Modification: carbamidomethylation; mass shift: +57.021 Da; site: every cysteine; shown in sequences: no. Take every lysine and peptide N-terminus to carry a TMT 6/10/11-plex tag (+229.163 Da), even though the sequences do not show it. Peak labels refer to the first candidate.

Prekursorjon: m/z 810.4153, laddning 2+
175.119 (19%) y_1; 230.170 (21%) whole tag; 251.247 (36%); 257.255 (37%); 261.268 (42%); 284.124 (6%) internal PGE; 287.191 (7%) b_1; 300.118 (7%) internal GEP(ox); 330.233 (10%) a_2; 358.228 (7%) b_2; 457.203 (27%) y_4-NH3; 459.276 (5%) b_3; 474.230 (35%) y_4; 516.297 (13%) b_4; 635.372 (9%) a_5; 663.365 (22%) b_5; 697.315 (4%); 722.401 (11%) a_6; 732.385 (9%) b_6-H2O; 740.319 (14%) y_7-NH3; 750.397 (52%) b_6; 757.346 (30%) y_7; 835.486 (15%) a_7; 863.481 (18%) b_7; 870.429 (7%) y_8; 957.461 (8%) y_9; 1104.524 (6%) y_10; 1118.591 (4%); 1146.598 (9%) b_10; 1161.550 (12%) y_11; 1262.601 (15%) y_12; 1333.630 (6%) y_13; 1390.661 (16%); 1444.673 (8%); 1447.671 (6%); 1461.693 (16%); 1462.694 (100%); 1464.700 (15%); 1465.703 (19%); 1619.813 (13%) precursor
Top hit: GATGFSIPGEP(ox)GER, 0.70

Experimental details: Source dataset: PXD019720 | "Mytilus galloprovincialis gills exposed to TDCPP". The sample material stems from Mytilus galloprovincialis. Experimental condition: run type: fraction series; material: gills; mixed conditions: control, solvent control (acetone) and TDCPP 10 µg/L at 7 and 28 days; extract: high pH reversed-phase peptide fraction; fraction: fraction 4. Enzymatic digestion was performed using trypsin. The instrument was LTQ Orbitrap Elite.